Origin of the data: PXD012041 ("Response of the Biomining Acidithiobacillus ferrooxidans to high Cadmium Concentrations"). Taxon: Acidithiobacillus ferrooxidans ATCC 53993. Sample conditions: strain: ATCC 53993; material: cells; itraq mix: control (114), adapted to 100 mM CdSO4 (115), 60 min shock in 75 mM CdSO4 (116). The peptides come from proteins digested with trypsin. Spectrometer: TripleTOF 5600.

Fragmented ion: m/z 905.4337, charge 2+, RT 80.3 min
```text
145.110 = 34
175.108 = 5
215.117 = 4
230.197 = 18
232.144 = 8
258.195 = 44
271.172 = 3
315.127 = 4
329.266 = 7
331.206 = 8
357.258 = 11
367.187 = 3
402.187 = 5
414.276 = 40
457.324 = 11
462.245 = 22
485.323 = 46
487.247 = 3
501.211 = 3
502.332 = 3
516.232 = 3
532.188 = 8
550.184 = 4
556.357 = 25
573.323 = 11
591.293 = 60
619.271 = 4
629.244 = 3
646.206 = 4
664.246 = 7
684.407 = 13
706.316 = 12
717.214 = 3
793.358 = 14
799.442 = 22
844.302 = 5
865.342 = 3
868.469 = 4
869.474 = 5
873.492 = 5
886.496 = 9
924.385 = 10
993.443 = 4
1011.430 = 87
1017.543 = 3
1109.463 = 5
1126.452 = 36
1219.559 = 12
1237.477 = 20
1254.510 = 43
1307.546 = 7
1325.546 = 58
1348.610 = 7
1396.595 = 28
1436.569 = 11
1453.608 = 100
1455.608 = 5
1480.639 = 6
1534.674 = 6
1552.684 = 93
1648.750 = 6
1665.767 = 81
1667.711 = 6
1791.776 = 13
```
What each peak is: whole tag 145.110; y2-17 215.117; a1 230.197; y2 232.144; b1 258.195; a2 329.266; y3 331.206; b2 357.258; b3 414.276; a4 457.324; y4 462.245; b4 485.323; b5 556.357; y5 591.293; b6 684.407; y6 706.316; y7 793.358; b7 799.442; b8-18 868.469; y8 924.385; y9 1011.430; y10 1126.452; b11 1219.559; y11-17 1237.477; y11 1254.510; y12-18 1307.546; y12 1325.546; b12 1348.610; y13 1396.595; y14-17 1436.569; y14 1453.608; y15-18 1534.674; y15 1552.684
Putative IDs:
1) [+144.1021]-LVGAAQDSMSDEMVGR (high, 99%)
Modifications: an iTRAQ 4-plex tag on the N-terminus
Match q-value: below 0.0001
Protein: DUF1641 domain-containing protein (DN052_09355, A0A2W1K283)
Location: 39-54
Organism: Acidithiobacillus ferrooxidans
Observed mass: 1808.853 Da
Order taken from the database: G15-R16